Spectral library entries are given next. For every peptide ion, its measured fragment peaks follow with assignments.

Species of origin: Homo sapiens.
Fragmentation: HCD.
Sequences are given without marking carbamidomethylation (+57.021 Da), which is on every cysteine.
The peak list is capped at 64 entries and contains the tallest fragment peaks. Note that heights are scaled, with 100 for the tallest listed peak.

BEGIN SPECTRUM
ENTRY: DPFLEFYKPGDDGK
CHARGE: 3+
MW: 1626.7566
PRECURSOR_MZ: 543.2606
(120.081 100) [imm. F],(129.102 83) [y1-18],(130.086 8) [y1-17],(136.076 22) [imm. Y],(147.113 12) [y1],(167.082 11),(175.119 11),(183.149 11),(185.092 67) [a2],(186.124 11) [y2-18],
(187.144 18),(196.060 10),(199.181 9),(200.139 11),(201.123 7),(204.134 67) [y2],(211.145 8),(213.087 34) [b2],(215.139 13) [internal LE-28],(217.134 15) [internal PF-28],
(228.134 9),(233.165 32) [internal FL-28],(243.133 13) [internal LE],(245.129 14) [internal PF],(249.124 8),(255.112 18),(261.160 19) [internal FL],(283.108 15),(292.166 15) [internal YK],(294.636 9) [y6^2],
(319.162 29) [y3],(325.118 9),(342.146 9) [b3-18],(358.213 7) [internal PFL],(360.156 41) [b3],(385.136 27) [internal PGDD],(390.204 16) [internal FLE],(453.271 17),(460.167 9),(473.240 15) [b4],
(487.253 7) [internal PFLE],(513.230 7),(513.750 12) [y9^2],(569.262 12) [y10-18^2],(570.251 18) [y6-18],(578.269 26) [y10^2],(588.261 100) [y6],(596.329 12),(602.279 9) [b5],(634.813 23) [y11^2],
(686.383 10),(686.882 14),(695.397 18),(708.345 31) [y12^2],(716.357 14) [y7],(749.353 8) [b6],(757.419 13),(758.427 19),(858.443 9),(863.340 8),
(874.345 16),(879.418 14) [y8],(952.405 8),(1026.492 10) [y9]
END SPECTRUM
Chance of being right: 99%

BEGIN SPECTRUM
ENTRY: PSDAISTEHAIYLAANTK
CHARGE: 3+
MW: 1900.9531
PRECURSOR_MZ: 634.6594
(110.072 92) [imm. H],(120.081 32),(129.103 96) [y1-18],(130.087 39) [y1-17],(136.076 70) [imm. Y],(147.113 63) [y1],(157.097 52) [a2],(157.133 12),(175.120 52),(183.150 9),
(185.092 47) [b2],(187.071 10) [internal DA],(200.139 12),(201.124 30) [internal IS],(209.104 24) [internal HA],(212.104 25),(213.087 9),(216.098 24) [internal NT],(226.155 28),(230.150 11) [y2-18],
(244.166 73),(248.161 37) [y2],(249.099 19),(249.160 22) [internal IY-28],(272.167 11),(274.104 37) [internal SDA],(277.155 21) [internal IY],(282.109 29) [b3-18],(284.161 11),(300.119 77) [b3],
(343.162 23) [a4],(345.178 20) [y3-17],(362.204 35) [y3],(371.157 70) [b4],(429.188 24),(433.241 42) [y4],(446.271 10),(455.189 9) [internal STEH],(456.249 11) [a5],(469.719 26) [b9^2],
(484.243 21) [b5],(504.275 54) [y5],(505.285 23),(505.732 11),(513.321 21),(526.226 32),(543.328 65),(617.366 48) [y6],(639.309 32),(709.865 19) [y13^2],
(710.357 12),(727.415 42),(728.415 62),(743.443 11),(780.427 100) [y7],(825.372 12),(840.493 28),(893.513 68) [y8],(913.415 11),(915.445 9),
(938.438 9),(964.550 43) [y9],(1101.594 32) [y10],(1419.727 11)
END SPECTRUM
Chance of being right: 99%